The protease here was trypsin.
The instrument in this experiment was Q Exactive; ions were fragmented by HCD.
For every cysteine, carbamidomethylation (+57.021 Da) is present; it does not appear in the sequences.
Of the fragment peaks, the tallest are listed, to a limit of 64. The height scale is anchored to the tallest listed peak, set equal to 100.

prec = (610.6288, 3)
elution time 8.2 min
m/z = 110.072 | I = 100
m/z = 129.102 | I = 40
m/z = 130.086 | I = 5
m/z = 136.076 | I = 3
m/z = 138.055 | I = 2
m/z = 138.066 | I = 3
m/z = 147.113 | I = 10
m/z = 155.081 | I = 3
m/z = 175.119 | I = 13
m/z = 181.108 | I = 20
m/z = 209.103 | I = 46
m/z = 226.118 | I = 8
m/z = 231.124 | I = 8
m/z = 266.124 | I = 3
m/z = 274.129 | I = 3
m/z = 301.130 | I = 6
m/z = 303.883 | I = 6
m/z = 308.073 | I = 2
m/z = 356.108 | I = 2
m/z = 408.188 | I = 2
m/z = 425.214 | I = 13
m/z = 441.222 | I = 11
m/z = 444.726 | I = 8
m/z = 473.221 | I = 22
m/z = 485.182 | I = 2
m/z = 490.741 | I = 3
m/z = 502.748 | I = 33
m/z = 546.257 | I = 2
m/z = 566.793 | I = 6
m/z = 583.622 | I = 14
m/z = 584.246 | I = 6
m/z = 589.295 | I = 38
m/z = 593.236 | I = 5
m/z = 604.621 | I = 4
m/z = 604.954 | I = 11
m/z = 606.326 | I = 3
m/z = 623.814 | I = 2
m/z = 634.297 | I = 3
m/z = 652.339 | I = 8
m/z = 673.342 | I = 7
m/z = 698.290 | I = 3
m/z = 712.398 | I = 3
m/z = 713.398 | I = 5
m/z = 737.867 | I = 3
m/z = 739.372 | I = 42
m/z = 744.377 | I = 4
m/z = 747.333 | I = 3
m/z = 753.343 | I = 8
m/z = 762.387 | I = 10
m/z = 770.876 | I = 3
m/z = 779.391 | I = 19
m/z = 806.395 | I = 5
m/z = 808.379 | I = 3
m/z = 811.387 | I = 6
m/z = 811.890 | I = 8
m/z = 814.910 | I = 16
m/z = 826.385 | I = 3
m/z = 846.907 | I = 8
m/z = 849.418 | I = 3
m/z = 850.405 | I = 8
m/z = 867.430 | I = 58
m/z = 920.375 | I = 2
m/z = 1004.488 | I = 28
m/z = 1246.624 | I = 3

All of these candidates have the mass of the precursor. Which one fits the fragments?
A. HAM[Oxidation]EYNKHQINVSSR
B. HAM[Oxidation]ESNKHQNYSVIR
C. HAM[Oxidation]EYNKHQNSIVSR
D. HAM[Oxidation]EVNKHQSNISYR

D, sequence HAM[Oxidation]EVNKHQSNISYR. Number of matched b and y ions: 7 for A, 7 for B, 7 for C and 20 for D.

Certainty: 99%
Fragment ions:
110.072 immonium H
136.076 immonium Y
175.119 y1
181.108 a2
209.103 b2
266.124 int HQ
408.188 y3-NH3
425.214 y3
473.221 b8-H2O++
485.182 b4
502.748 y8++
546.257 b9++
566.793 y9++
584.246 b5
589.295 precursor-CH4SO+++
604.621 precursor-H2O+++
604.954 precursor-NH3+++
623.814 y10++
634.297 b6-CH4SO
652.339 y5
673.342 y11++
698.290 b6
737.867 y12++
739.372 y6
762.387 b7-CH4SO
779.391 y13-CH4SO++
808.379 b7-H2O
811.387 y13++
811.890 y13++ iso1
814.910 y14-CH4SO++
826.385 b7
846.907 y14++
849.418 y7-H2O
850.405 y7-NH3
867.430 y7
1004.488 y8
1246.624 y10